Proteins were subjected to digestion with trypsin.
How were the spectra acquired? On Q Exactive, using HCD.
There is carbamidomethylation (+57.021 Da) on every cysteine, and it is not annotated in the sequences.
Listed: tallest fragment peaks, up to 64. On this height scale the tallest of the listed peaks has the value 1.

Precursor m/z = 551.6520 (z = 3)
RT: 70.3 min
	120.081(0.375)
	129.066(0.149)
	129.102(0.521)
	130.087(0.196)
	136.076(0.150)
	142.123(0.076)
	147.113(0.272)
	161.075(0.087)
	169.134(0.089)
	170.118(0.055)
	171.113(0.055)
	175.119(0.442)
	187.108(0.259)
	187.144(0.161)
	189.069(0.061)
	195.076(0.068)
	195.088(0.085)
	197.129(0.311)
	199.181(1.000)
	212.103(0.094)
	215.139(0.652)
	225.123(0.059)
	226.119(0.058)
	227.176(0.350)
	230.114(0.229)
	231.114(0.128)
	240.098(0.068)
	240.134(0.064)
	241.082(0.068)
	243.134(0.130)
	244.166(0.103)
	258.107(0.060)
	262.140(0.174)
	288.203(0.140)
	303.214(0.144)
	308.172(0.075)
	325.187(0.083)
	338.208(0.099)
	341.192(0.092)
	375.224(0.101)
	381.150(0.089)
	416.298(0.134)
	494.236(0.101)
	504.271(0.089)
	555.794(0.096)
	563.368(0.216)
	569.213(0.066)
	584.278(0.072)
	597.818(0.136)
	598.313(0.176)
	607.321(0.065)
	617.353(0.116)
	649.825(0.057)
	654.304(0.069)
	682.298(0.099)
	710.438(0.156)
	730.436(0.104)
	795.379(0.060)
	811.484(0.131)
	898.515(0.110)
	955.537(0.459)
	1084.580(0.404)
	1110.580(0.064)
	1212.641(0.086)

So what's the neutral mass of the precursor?
Take the m/z, subtract 1.00728, multiply what remains by 3, and you get 1651.934 Da.

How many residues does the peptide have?
The peptide has 14 residues.

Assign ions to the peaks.
a2	199.181
internal LT	215.139
y8	955.537
y1	175.119
y9	1084.580
imm. F	120.081
b2	227.176
internal LT-H2O	197.129
internal TQ	230.114
y4	563.368
y10-NH3++	598.313
internal LT-CO	187.144
y5	710.438
y2	303.214
y10-H2O++	597.818
y3	416.298
y6	811.484
y7	898.515
internal TQ-H2O	212.103
y10	1212.641
internal QE-H2O	240.098
internal QE	258.107

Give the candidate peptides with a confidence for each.
1) LILTQEGSTFFIKR 99%
Probably co-isolated: EILGMGEGHIIELDK, charge 3, m/z 551.96; its peaks: y1 147.113, b2 243.134, y2 262.140, y3 375.224, y4 504.271, y5 617.353, y6 730.436, y10 1110.580